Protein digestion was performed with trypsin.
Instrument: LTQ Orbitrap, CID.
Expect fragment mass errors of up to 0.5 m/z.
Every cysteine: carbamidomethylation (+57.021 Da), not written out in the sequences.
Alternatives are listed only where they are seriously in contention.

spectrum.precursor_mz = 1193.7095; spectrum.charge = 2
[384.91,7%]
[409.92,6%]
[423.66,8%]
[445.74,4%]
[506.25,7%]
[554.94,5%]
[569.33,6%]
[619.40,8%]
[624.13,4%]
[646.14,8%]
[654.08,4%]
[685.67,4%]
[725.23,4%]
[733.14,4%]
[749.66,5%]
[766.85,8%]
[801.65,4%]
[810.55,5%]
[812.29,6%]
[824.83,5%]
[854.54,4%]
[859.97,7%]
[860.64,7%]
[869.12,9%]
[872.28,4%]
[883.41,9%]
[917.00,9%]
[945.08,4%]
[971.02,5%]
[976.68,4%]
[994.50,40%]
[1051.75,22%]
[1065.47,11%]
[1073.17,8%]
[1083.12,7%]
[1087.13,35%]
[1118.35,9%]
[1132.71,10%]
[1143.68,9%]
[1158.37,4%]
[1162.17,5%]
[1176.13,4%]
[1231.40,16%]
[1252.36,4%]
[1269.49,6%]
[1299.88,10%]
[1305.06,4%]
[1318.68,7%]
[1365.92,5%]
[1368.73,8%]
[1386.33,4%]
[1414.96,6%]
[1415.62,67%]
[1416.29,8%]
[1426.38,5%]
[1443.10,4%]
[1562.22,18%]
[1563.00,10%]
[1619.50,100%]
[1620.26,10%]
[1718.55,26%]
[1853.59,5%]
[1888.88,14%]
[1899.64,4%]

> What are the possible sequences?
- VIADVGLVGFPSVGKSTLLSIVSK [near certain]

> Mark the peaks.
{"b6": 554.94, "y6": 646.14, "y16++": 810.55, "y17++": 859.97, "y18++": 917.00, "y19++": 945.08, "y20++": 994.50, "y21++": 1051.75, "y22++": 1087.13, "y11": 1132.71, "y12": 1231.40, "y13": 1318.68, "y14": 1415.62, "y16": 1619.50, "y17": 1718.55, "y19": 1888.88}

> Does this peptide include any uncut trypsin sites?
Total missed: 1 (after K15).

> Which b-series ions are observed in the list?
b6.